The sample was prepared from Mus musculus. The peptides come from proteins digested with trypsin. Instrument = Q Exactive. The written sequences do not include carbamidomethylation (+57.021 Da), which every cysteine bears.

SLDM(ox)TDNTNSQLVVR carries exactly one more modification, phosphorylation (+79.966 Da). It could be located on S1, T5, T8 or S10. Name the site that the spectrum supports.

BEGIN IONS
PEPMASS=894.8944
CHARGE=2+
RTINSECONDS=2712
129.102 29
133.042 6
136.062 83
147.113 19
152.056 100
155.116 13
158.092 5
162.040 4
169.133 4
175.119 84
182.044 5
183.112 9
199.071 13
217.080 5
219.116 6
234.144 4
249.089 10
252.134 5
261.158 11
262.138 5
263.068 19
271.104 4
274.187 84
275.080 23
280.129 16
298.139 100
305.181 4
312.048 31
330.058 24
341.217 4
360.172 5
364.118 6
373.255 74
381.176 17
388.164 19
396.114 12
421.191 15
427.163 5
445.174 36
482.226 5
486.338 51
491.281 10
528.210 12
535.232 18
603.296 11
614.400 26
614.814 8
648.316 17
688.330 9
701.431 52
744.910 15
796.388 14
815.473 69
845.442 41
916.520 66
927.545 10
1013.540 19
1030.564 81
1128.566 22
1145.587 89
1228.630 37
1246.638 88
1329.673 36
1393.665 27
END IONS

The peptide is S(ph)LDM(ox)TDNTNSQLVVR, with the modification on S1. Localization to S1 is in line with b3+ at 396.114, y11+ at 1246.638 and y12+ at 1393.665; localization to T5 is not. What is seen for y9+ at 1030.564, y10+ at 1145.587 and y11+ at 1246.638 fits S1 and does not fit T8. Ion(s) y9+ at 1030.564, y10+ at 1145.587 and y11+ at 1246.638: match for S1, no match for S10.

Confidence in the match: 99%
Annotated peaks: y1-NH3+ (158.092), y1+ (175.119), b2-H3PO4+ (183.112), int TD-H2O (199.071), int TD (217.080), int M(ox)T (249.089), int DM(ox) (263.068), y2+ (274.187), b3-H3PO4+ (298.139), int QLV (341.217), int DM(ox)T (364.118), y3+ (373.255), b3+ (396.114), b4-H3PO4+ (445.174), y4+ (486.338), y5+ (614.400), y11-H2O++ (614.814), y12-H2O++ (688.330), y6+ (701.431), y7+ (815.473), y8+ (916.520), y9-NH3+ (1013.540), y9+ (1030.564), y10-NH3+ (1128.566), y10+ (1145.587), y11-H2O+ (1228.630), y11+ (1246.638), y12-CH4SO+ (1329.673), y12+ (1393.665)